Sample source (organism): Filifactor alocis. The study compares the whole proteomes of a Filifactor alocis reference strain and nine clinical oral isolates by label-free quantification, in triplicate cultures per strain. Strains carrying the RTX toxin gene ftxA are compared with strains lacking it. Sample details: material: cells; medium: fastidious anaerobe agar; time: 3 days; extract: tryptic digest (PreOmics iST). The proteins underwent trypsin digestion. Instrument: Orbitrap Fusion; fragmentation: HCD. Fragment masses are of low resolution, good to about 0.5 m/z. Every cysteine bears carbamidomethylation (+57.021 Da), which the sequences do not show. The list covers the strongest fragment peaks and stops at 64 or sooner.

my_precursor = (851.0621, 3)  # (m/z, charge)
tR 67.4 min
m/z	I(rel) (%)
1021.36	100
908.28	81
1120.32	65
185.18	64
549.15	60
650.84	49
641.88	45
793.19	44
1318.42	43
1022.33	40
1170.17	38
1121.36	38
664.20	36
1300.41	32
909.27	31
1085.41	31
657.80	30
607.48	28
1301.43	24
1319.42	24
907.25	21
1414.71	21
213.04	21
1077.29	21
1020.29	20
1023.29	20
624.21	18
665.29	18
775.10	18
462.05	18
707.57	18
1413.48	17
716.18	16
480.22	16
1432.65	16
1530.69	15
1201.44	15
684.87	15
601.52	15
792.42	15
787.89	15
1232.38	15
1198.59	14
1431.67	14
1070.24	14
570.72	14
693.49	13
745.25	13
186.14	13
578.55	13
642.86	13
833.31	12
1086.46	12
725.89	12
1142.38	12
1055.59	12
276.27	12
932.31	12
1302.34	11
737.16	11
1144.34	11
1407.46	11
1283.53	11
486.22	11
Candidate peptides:
1) VLGSSFTHEADSSIVLDEN(deam)SGEEK [firm, 98%]
Calculated mass: 2550.1609 Da; Precursor mass error: +1.4 ppm; Intensity explained: 55%; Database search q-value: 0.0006; From protein: Global transcriptional regulator CodY (codY, D6GRC3); Residues: 50-73; Species: Filifactor alocis; Neutral mass: 2550.164 Da; Order taken from the database: V1-L2, G3-D11, G21-K24
Explained peaks: {"y9": 1021.36, "y8": 908.28, "y10": 1120.32, "a2": 185.18, "y5": 549.15, "b13-H2O++": 650.84, "y7": 793.19, "b13": 1318.42, "y9 M+1": 1022.33, "y22++": 1170.17, "y10 M+1": 1121.36, "y6": 664.20, "y8 M+1": 909.27, "b13 M+1": 1319.42, "b2": 213.04, "y6 M+1": 665.29, "y4": 462.05, "b14++": 716.18, "b14 M+1": 1432.65, "b15": 1530.69, "b14": 1431.67, "b11": 1144.34, "y13": 1407.46}